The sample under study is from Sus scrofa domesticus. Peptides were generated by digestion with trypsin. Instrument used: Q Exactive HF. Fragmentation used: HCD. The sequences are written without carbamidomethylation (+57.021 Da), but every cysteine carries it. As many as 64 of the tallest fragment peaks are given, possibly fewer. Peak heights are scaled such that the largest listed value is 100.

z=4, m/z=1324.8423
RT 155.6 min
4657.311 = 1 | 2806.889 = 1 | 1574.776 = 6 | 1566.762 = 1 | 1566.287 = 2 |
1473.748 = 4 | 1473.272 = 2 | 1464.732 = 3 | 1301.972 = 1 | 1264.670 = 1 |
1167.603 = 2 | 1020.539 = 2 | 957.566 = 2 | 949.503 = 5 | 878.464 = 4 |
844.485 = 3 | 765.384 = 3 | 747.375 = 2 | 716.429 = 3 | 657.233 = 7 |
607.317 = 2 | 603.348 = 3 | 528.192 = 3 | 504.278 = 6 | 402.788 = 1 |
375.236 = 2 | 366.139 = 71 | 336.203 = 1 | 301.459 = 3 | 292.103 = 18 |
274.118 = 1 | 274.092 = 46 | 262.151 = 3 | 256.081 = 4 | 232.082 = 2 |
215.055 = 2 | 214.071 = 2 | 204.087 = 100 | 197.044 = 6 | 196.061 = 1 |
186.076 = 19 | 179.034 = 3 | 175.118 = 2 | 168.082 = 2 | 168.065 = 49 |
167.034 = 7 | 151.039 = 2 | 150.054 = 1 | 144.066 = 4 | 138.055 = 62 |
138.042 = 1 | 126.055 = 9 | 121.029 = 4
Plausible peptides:
#1 VVHAAESALAAFNAQSNGSYLQLVEISR with an N-glycan of about 2351 Da, composition not settled: 90%
Peak annotations: HexNAc oxonium = 204.087 | HexHexNAc oxonium = 366.139 | HexNAc fragment oxonium = 138.055 | HexNAc-2H2O oxonium = 168.065 | HexNAc-H2O oxonium = 186.076 | y4 = 504.278 | Y1 2+ = 1574.776 | b10 = 949.503 | b9 = 878.464 | HexNAc fragment oxonium = 144.066 | y5 = 603.348 | Hex2HexNAc oxonium = 528.192 | y2 = 262.151 | b8 = 765.384 | y6 = 716.429 | y7 = 844.485 | b11 = 1020.539 | y3 = 375.236 | y8 = 957.566 | b12 = 1167.603 | y1 = 175.118 | b8-H2O = 747.375 | b6 = 607.317 | Y0 2+ = 1473.272 | b3 = 336.203 | y11 = 1264.670